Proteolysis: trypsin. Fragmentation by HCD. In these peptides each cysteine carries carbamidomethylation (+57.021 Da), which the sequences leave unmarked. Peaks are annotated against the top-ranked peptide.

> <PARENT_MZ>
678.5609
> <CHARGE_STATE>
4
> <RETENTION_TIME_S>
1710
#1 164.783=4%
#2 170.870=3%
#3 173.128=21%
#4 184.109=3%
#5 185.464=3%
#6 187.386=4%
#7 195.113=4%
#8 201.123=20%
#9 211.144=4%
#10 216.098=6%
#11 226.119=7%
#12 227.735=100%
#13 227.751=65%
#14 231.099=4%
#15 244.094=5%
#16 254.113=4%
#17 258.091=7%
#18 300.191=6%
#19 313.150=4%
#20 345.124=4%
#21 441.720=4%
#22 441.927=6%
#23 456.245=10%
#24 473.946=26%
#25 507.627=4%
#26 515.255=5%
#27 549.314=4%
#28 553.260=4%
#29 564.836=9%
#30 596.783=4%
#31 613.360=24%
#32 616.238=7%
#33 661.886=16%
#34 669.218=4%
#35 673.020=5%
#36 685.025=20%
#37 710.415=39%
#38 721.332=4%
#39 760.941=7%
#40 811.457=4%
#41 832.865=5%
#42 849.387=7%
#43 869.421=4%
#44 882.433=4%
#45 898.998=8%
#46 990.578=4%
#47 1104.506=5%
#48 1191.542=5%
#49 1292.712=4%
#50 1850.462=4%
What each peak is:
y2-NH3+ 201.12
y7+ 849.39
b2+ 216.10
y11+ 1191.54
y10+ 1104.51
y16++ 832.87
b9-H2O+ 882.43
y6+ 721.33
b3+ 313.15
Likeliest peptide: QSPQSASLTFGEGTESPSAQSCQQAK (prob. 0.90)
Molecular formula: C110H175N33O45S | Monoisotopic mass: 2710.2141 Da | Precursor mass error: +0.2 ppm | Neutral mass: 2710.214 Da | Stretches of unproven order: Q1-S2, Q4-F10, G11-E15, P17-A19, S21-K26